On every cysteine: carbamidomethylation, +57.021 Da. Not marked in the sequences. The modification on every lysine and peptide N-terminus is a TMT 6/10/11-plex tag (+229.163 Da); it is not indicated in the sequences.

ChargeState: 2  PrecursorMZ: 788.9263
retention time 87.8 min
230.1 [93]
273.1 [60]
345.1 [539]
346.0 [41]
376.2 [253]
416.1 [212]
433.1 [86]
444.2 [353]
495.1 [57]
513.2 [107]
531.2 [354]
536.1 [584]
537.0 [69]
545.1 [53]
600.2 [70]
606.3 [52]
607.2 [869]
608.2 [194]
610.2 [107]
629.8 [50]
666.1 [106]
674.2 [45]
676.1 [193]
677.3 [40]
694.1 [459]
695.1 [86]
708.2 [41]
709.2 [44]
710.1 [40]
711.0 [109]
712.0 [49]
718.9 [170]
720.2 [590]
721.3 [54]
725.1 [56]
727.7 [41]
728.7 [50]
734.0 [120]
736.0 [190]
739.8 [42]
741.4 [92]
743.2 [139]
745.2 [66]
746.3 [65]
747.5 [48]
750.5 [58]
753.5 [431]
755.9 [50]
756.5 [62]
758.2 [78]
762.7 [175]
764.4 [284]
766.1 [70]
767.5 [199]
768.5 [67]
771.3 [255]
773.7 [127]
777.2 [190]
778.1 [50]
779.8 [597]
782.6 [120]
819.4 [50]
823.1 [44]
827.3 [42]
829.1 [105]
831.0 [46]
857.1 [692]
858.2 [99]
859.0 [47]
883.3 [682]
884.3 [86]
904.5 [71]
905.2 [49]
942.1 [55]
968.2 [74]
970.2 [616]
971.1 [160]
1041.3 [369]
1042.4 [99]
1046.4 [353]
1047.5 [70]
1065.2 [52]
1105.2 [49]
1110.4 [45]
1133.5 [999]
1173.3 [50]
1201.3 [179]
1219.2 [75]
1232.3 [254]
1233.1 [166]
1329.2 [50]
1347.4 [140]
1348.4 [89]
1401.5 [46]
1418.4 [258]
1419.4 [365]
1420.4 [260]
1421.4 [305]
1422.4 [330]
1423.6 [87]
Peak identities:
y1	376.2
y2	536.1
y3	607.2
y4	720.2
y5	883.3
y6	1046.4
y7	1133.5
y8	1232.3
b1	345.1
b2	444.2
b3	531.2
b4	694.1
b5	857.1
b6	970.2
b7	1041.3
b8	1201.3
b3-H2O	513.2
b4-H2O	676.1
a2	416.1
a4	666.1
a8	1173.3
p-H2O^2	779.8
y2 13C	537.0
y3 13C	608.2
b4 13C	695.1
y4 13C	721.3
b5 13C	858.2
y5 13C	884.3
b6 13C	971.1
b7 13C	1042.4
y6 13C	1047.5
y8 13C	1233.1
Possible peptides: {"DVSYYIACK": "99%"}
Mods: only the fixed ones | Formula: C66[13C]8H115N13[15N]2O20S | Mass error: +0.5 ppm | Explained intensity: 60% | Bonds covered: 8 of 8 | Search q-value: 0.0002 | Observed mass: 1575.838 Da | Order not fixed by the main ion series: none

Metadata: Source organism: Mus musculus. Proteins were digested with trypsin. MS/MS fragmentation: CID. Expect fragment mass errors of up to 0.5 m/z.